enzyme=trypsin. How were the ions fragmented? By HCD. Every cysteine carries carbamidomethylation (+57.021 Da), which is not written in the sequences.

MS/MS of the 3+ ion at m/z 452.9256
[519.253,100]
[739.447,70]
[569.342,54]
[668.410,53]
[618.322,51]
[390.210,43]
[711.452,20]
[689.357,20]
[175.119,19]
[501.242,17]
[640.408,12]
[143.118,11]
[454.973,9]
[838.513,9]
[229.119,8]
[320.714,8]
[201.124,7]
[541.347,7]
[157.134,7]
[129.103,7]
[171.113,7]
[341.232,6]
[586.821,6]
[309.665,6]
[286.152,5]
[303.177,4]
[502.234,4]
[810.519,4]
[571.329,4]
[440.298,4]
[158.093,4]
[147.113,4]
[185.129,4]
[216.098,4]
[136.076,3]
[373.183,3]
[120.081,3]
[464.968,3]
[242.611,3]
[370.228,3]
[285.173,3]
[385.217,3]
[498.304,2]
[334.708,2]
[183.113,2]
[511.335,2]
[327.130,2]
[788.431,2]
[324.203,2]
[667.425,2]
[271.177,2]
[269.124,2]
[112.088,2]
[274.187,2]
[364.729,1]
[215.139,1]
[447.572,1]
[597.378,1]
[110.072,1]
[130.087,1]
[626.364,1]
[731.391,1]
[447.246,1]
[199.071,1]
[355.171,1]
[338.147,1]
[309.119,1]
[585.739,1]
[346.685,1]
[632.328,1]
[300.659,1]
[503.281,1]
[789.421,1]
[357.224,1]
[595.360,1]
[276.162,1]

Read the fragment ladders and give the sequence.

At charge 3+, a precursor m/z of 452.9256 gives a neutral mass of 1355.755 Da.

y series read C-terminus first; origin at water plus a proton (19.018):
y1 175.119: +156.101 = R
y2 303.177: +128.058 = Q
y3 390.210: +87.033 = S
y4 519.253: +129.043 = E
y5 618.322: +99.069 = V
y6 689.357: +71.035 = A
y7 788.431: +99.074 = V
MH+ minus the last y ion: 568.33 = an unresolved gap

Series: b; read from: N-terminus; start: a proton (1.007):
b2 185.129: +184.122 = possibly A + L/I (order not shown)
b3 341.232: +156.103 = R
b4 440.298: +99.066 = V
b5 569.342: +129.044 = E
b6 668.410: +99.068 = V
b7 739.447: +71.037 = A
b8 838.513: +99.066 = V

Combined: [184.122 Da]RVEVAVESQR. These steps give only the mass of each gap.

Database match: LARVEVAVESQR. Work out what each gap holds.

184.122 = LA (calculated 184.121)
Total: 1355.752 Da calculated, 1355.755 Da from the precursor.

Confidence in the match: confident
Interpreted peaks: 519.253 y4, 739.447 b7, 569.342 b5, 668.410 b6, 618.322 y5, 390.210 y3, 711.452 a7, 689.357 y6, 175.119 y1, 501.242 y4-18, 143.118 internal-VA-28, 838.513 b8, 229.119 internal-VE, 201.124 internal-VE-28, 541.347 a5, 157.134 a2, 171.113 internal-VA, 341.232 b3, 586.821 y10^2+, 309.665 y5^2+, 286.152 y2-17, 303.177 y2, 810.519 a8, 440.298 b4, 158.093 y1-17, 185.129 b2, 216.098 internal-SQ, 373.183 y3-17, 370.228 b7^2+, 285.173 b5^2+, 385.217 internal-RVE, 334.708 b6^2+, 788.431 y7, 324.203 b3-17, 112.088 Imm-R-17, 447.246 parent-17^3+, 300.659 y5-18^2+